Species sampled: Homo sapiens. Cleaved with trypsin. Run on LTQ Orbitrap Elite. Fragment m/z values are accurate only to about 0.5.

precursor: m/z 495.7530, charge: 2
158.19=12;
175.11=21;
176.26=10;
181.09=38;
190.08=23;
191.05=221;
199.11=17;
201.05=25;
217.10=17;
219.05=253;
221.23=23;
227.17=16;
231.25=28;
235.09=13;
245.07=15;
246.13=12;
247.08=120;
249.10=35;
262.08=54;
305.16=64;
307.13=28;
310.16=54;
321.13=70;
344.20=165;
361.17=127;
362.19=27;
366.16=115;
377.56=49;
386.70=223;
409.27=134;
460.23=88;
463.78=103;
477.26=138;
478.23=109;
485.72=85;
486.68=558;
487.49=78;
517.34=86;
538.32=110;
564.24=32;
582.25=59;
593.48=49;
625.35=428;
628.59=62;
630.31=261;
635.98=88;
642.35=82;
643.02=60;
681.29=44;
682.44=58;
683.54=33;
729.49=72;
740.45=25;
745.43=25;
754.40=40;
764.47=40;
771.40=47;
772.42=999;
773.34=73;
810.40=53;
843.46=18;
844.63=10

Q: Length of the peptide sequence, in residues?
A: The peptide is 8 residues long.

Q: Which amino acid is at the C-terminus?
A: Arginine, written R.

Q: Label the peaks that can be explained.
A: y(1) 181.09; y(2) 310.16; y(3) 409.27; y(4) 538.32; y(5) 625.35; y(6) 772.42; y(6)++ 386.70; y(7)++ 460.23; b(2) 219.05; b(3) 366.16; b(5) 582.25; b(6) 681.29; b(7) 810.40; y(6)-H2O 754.40; b(2)-H2O 201.05; b(5)-H2O 564.24; a(2) 191.05; prec-H2O++ 486.68; y(6) 13C 773.34

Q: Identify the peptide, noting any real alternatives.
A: AFFSEVER(+6.02)
Assignment confidence: almost certain, 99%
Could also be: none close

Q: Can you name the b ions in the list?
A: b2, b3, b5, b6 and b7.

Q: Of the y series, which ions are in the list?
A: y1, y2, y3, y4, y5, y6 and y7.

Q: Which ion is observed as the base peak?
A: m/z 772.42: y(6), the last 6 residues (FSEVER), charge 1+.

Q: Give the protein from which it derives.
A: Proliferation-associated protein 2G4 (PA2G4, Q9UQ80), residues 264 to 271.